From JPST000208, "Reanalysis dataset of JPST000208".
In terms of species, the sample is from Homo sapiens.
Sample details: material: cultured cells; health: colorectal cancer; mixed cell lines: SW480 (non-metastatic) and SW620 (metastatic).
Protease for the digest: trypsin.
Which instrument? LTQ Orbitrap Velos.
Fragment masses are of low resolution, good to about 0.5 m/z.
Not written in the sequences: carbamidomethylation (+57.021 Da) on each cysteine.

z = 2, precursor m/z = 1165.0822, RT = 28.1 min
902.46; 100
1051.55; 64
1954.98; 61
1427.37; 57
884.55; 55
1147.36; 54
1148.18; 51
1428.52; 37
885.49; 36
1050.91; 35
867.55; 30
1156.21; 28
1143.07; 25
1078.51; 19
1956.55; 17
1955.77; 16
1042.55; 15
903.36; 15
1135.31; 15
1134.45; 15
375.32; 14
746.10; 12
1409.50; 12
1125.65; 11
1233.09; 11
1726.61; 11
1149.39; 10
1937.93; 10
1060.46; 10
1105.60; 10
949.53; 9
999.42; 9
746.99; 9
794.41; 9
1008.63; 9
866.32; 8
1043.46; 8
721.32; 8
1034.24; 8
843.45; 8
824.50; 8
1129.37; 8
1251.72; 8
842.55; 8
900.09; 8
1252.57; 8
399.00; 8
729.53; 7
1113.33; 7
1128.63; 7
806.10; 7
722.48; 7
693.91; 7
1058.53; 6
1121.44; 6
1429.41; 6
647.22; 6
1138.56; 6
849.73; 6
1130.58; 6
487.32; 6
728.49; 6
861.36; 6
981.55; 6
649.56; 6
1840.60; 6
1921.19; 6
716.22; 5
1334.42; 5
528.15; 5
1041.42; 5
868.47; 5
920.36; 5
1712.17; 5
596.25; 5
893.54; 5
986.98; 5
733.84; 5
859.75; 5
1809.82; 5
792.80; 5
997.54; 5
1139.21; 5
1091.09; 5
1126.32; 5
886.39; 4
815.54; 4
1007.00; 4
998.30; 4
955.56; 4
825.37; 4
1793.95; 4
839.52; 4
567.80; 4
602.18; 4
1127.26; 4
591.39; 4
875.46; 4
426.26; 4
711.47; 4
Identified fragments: y3 = 375.32, y7 = 902.46, y10 = 1251.72, y15 = 1809.82, y16++ = 986.98, y17++ = 1050.91, b8 = 949.53, b9 = 1078.51, b12 = 1427.37, b16 = 1954.98, y7-H2O = 884.55, y8-H2O = 999.42, y12-H2O++ = 746.10, b9-H2O = 1060.46, b12-H2O = 1409.50, b16-NH3 = 1937.93, precursor-H2O++ = 1156.21, y7-H2O isotope = 885.49, y7 isotope = 903.36, y10 isotope = 1252.57, b12 isotope = 1428.52
Ranking:
  VEKYTISQEAYDQRQDTVR (0.99)
Modified residues: none | Intensity explained: 43% | Source protein: Tubulin-folding cofactor B (TBCB, Q99426) | Residues: 104-122 | Species: Homo sapiens | Residues the ladder does not order: V1-E2, T5-Q8, A10-D12, Q13-D16, T17-R19